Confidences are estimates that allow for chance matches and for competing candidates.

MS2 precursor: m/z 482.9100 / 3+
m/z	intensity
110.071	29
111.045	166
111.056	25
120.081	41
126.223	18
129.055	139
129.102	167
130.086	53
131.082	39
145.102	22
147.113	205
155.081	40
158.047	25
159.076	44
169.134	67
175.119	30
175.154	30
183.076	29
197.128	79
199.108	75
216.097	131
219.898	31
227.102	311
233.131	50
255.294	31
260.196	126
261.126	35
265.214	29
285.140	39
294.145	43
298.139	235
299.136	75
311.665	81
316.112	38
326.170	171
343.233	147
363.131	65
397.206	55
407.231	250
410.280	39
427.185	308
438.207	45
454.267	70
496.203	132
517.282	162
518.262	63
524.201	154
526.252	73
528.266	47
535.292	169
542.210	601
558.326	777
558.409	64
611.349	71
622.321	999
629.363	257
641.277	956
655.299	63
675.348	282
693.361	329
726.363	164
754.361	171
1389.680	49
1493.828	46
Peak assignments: y1 +K = 147.113, y2 +L = 260.196, y3 +M[Oxidation] = 407.231, y4 +Q = 535.292, y5 +S = 622.321, y5^2 = 311.665, y6 +A = 693.361, b2 +VP = 197.128, b3 +E = 326.170, b4 +A = 397.206, b5 +E = 526.252, b6 +D = 641.277, b7 +L = 754.361, y1-H2O = 129.102, y1-NH3 = 130.086, y3-CH4SO = 343.233, y4-H2O = 517.282, y4-NH3 = 518.262, y5-CH4SO = 558.326, y6-CH4SO = 629.363, y6-H2O = 675.348, a2 = 169.134, a7 = 726.363, int(AS-CO) = 131.082, int(AS) = 159.076, int(PE-CO) = 199.108, int(SQ) = 216.097, int(PE) = 227.102, int(M[Oxidation]L-CO) = 233.131, int(M[Oxidation]L) = 261.126, int(PEA) = 298.139, int(AED) = 316.112, int(SQM[Oxidation]) = 363.131, int(PEAE) = 427.185, int(PEAED) = 542.210
Top hit: VPEAEDLASQM[Oxidation]LK (almost certain)
Formula: C61H103N15O23S
Calculated monoisotopic mass: 1445.7072 Da
Share of listed intensity explained: 83%
Source protein: Cyclin-dependent kinase 15 (CDK15, Q96Q40)

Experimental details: The sample derives from Homo sapiens. The digestion used trypsin. The fragmentation method was HCD.